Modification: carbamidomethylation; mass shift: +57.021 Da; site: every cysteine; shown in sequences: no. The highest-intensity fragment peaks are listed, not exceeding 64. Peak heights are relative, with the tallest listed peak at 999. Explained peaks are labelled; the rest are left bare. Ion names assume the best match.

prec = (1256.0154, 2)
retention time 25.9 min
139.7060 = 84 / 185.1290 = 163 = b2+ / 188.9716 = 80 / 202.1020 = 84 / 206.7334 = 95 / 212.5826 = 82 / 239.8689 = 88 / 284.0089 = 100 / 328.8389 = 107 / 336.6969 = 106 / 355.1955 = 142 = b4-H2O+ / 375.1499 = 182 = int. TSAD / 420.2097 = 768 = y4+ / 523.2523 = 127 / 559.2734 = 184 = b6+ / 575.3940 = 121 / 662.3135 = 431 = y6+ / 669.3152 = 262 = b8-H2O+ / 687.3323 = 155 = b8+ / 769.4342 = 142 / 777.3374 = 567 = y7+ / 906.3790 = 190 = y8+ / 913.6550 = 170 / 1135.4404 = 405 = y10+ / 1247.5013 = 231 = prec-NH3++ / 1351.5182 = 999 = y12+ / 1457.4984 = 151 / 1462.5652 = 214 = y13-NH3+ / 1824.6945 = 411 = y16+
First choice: ALTSADGASEEQSQ(deam)NDEDNQGSEK, 70%; else ALTSADGASEEQSQN(deam)DEDNQGSEK, 15%
Same sequence; the site is what is uncertain.
From protein: Small ribosomal subunit protein mS27 (MRPS27, Q92552)
Protein positions: 289-312
Protein's organism: Homo sapiens

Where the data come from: Source organism: Homo sapiens. Cleavage enzyme: trypsin. Acquired with HCD fragmentation.